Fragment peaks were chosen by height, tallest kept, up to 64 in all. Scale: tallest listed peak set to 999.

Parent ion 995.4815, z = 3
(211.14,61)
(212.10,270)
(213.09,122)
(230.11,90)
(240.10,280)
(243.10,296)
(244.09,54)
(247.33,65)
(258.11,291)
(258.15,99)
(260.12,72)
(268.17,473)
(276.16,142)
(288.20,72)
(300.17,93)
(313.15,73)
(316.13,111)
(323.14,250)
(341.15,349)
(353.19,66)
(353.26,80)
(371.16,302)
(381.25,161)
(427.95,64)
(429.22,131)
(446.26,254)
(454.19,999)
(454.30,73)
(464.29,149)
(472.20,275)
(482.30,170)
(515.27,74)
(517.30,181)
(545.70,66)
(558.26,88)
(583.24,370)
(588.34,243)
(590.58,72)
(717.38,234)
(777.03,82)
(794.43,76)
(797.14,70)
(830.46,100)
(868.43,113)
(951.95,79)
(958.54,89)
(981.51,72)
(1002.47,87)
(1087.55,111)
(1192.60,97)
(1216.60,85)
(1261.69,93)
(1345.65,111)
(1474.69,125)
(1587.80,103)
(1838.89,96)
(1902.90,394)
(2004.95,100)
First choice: [+42.0106]-AEQTEPAVITPAM[+15.9949]LEEEEQLEAAGLEK (confidence 0.99)
Formula: C127H206N30O50S
Calculated monoisotopic mass: 2983.4220 Da
Intensity explained: 73%
Bond coverage: 18 of 26
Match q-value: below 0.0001
From protein: Lymphocyte-specific helicase (Hells, Q60848)
Residues: 2-28
Taxon: Mus musculus
Neutral mass: 2983.423 Da
Residues the ladder does not order: A1-E2, P6-I9, P11-M13, G24-L25, E26-K27
Peak identities: 454.19 [b4-H2O]; 268.17 [int(PAV)]; 1902.90 [y17]; 583.24 [b5-H2O]; 371.16 [b3]; 243.10 [b2]; 258.11 [int(EQ)]; 240.10 [int(EQ-H2O)]; 472.20 [b4]; 212.10 [int(QT-H2O)]; 446.26 [y4]; 588.34 [y6]; 717.38 [y7]; 517.30 [y5]; 482.30 [int(PAVIT)]; 381.25 [int(PAVI)]; 276.16 [y2]; 429.22 [int(PAM[+15.9949]L)]; 1474.69 [y13]; 1087.55 [y10]; 1345.65 [y12]; 316.13 [int(PAM[+15.9949])]; 1587.80 [y14]; 830.46 [y8]; 258.15 [y2-H2O]; 1192.60 [y22^2]; 230.11 [int(QT)]; 958.54 [y9]; 558.26 [int(PAM[+15.9949]LE)]; 1002.47 [y18^2]; 1216.60 [y11]; 951.95 [y17^2]

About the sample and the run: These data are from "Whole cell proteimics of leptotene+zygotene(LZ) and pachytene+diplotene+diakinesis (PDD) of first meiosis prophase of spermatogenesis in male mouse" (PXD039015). Sample from Mus musculus. The proteins had been digested by trypsin. These are HCD spectra acquired on Q Exactive Plus.